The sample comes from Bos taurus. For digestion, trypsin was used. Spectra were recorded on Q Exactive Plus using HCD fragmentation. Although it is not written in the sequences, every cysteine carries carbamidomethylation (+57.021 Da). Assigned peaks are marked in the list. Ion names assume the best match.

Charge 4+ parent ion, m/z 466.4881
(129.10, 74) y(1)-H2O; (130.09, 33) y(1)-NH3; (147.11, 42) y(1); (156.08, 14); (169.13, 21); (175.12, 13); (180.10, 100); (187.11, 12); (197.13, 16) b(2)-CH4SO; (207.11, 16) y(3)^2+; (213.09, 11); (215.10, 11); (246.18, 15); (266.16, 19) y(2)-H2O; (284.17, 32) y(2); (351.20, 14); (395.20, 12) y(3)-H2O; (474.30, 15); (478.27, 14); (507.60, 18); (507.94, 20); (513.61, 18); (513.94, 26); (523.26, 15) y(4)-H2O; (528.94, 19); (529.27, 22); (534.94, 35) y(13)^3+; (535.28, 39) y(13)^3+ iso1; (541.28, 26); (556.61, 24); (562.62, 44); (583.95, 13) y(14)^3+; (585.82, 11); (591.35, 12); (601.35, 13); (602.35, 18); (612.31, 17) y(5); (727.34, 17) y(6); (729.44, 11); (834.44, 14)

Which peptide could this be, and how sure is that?
LM[+15.9949]SFRPIKM[+15.9949]DAQEHK (0.98)

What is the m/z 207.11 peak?
The ion y(3)^2+ gives the peak at m/z 207.11; it corresponds to the last 3 residues (EHK), charge 2+.

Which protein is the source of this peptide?
Beta-crystallin B1 (CRYBB1, P07318), residues 137 to 151.

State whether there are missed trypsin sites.
The count is 1, after K8.

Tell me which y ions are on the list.
y1, y2, y3, y5, y6, y13 and y14.